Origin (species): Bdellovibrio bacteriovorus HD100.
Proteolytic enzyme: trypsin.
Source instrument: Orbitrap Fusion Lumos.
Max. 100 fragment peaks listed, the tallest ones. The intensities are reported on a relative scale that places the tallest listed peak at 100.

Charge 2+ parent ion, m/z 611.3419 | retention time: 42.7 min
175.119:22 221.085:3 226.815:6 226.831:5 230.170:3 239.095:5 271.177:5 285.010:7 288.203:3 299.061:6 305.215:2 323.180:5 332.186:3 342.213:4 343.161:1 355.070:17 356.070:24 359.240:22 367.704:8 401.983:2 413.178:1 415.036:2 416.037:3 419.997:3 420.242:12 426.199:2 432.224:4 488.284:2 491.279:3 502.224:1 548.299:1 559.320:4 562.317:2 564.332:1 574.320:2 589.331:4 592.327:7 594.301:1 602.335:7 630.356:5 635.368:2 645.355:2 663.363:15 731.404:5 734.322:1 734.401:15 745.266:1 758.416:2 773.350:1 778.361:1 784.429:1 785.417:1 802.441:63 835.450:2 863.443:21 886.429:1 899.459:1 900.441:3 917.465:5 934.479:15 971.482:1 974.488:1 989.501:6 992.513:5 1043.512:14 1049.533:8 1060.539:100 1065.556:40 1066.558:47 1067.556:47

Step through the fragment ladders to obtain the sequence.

With m/z 611.3419 and charge 2+, the precursor has a neutral mass of 1220.669 Da.

The y series is read from the C-terminus and starts from water plus a proton (19.018):
y1 175.119: +156.101 = R
y2 288.203: +113.084 = L/I
y3 359.240: +71.037 = A
y4 488.284: +129.044 = E
y5 559.320: +71.036 = A
y6 630.356: +71.036 = A
y7 731.404: +101.048 = T
y8 802.441: +71.037 = A
Gap between the last y ion and the whole peptide (MH+): 419.24 = D with the terminal +304.21

From a start of one proton (1.007), the b ions read from the N-terminal end:
b1 420.242: +419.235 = D with the terminal +304.21
b2 491.279: +71.037 = A
b3 592.327: +101.048 = T
b4 663.363: +71.036 = A
b5 734.401: +71.038 = A
b6 863.443: +129.042 = E
b7 934.479: +71.036 = A
Gap between the last b ion and the whole peptide (MH+, less water): 269.19 = a mass that would fit L/I + R

We match the spectrum to (+304.21)-DATAAEALR, calculated mass 1220.669 Da. Caveat: nothing in these steps tells L from I.

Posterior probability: 0.99
Fragment ions: {"175.119": "y1 +R", "288.203": "y2 +L", "359.240": "y3 +A", "488.284": "y4 +E", "559.320": "y5 +A", "630.356": "y6 +A", "731.404": "y7 +T", "802.441": "y8 +A", "420.242": "b1 +(+304.21)-D", "491.279": "b2 +A", "592.327": "b3 +T", "663.363": "b4 +A", "734.401": "b5 +A", "863.443": "b6 +E", "934.479": "b7 +A", "271.177": "y2-NH3", "342.213": "y3-NH3", "784.429": "y8-H2O", "785.417": "y8-NH3", "574.320": "b3-H2O", "645.355": "b4-H2O", "564.332": "a3", "635.368": "a4", "835.450": "a6", "602.335": "precursor-H2O^2", "343.161": "int(AAEA)", "305.215": "intact tag"}